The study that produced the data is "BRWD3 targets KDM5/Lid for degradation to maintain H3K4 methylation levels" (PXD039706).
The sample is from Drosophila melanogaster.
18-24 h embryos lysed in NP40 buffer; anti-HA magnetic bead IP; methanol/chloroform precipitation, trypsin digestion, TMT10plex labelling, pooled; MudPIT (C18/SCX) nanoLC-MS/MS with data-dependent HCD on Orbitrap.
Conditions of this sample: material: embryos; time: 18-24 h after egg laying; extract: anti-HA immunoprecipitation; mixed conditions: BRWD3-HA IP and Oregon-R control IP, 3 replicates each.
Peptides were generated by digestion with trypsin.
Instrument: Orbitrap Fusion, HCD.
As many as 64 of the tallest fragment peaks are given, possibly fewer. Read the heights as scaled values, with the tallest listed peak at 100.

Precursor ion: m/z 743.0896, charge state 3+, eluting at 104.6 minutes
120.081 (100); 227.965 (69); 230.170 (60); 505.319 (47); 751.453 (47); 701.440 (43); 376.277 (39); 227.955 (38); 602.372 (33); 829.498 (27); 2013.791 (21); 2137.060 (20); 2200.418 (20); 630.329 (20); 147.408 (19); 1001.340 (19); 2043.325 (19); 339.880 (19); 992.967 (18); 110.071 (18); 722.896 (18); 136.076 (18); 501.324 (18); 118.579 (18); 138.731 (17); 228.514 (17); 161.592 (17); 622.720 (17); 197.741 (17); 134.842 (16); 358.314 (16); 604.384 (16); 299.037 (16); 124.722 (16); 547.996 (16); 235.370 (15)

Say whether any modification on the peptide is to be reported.
Yes, report a TMT 6/10/11-plex tag on the N-terminus, carbamidomethylation on C10 and a TMT 6/10/11-plex tag on K15.

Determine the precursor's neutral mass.
Evaluating 3 × (m/z − 1.00728) gives 2226.247 Da.

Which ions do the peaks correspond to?
immonium F	120.08
whole tag	230.17
y2	505.32
y4	751.45
b5	701.44
y1	376.28
b4	602.37
b6	829.50
b3	501.32
y3	604.38

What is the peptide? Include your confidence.
(tmt)-SALTVQFVQC(cam)IFVEK(tmt)
Confidence: almost certain
Other contenders: -

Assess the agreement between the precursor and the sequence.
A theoretical m/z of 743.0902 puts the error at -0.8 ppm.

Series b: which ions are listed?
b3, b4, b5 and b6.

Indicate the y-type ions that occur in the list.
y1, y2, y3 and y4.

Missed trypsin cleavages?
The peptide contains none.